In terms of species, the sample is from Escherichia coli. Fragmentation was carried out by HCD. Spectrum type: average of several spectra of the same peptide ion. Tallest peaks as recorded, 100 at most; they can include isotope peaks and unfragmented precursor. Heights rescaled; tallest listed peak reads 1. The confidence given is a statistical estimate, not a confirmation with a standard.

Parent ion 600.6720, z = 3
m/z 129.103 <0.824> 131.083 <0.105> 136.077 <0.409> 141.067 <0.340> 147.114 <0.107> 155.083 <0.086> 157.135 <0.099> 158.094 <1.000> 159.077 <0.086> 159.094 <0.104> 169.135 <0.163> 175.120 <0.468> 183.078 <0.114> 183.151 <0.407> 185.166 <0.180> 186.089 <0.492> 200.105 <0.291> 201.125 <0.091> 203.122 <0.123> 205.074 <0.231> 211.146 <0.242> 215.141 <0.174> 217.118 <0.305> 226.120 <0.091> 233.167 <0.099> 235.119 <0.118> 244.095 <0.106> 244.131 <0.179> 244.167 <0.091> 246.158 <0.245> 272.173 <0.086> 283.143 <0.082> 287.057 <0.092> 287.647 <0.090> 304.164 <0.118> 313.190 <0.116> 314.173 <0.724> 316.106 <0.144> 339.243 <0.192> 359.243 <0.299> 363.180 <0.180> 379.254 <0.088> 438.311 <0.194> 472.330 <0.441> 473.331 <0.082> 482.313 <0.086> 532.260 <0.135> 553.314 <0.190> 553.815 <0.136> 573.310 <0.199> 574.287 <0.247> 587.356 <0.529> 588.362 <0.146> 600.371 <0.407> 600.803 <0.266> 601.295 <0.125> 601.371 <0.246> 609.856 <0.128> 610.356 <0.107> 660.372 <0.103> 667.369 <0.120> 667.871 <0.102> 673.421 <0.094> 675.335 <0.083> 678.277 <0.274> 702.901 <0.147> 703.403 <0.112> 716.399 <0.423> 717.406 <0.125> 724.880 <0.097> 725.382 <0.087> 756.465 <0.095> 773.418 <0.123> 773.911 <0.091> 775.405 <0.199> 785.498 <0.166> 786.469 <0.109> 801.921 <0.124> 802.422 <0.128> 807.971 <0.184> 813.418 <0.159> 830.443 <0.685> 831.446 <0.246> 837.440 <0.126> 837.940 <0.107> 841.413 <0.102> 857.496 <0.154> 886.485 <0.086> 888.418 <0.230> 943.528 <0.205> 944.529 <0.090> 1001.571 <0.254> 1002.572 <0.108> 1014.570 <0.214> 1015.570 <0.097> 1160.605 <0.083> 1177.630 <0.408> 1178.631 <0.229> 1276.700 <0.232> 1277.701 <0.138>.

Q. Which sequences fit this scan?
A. NAPIKVYALNEDLIAR
Confidence: 0.99

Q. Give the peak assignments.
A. imm. Y (136.077), a_2 (158.094), a_2 M+1 (159.094), y_1 (175.120), b_2 (186.089), y_2 (246.158), b_3 (283.143), internal-PIK (339.243), y_3 (359.243), internal-PIKV (438.311), y_4 (472.330), y_4 M+1 (473.331), y_5 (587.356), y_5 M+1 (588.362), internal-PIKVY (601.371), y_12++ (702.901), y_12++ M+1 (703.403), y_6 (716.399), y_6 M+1 (717.406), y_14++ (807.971), y_7-NH3 (813.418), y_7 (830.443), y_7 M+1 (831.446), b_8 (857.496), y_8 (943.528), y_8 M+1 (944.529), y_9 (1014.570), y_9 M+1 (1015.570), y_10-NH3 (1160.605), y_10 (1177.630), y_10 M+1 (1178.631), y_11 (1276.700), y_11 M+1 (1277.701)

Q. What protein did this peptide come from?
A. Protein TusB (tusB, P45530), residues 49 to 64.

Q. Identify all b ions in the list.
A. b2, b3 and b8.

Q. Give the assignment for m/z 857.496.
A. The peak at m/z 857.496 is the ion b_8, which here means the first 8 residues (NAPIKVYA), charge 1+.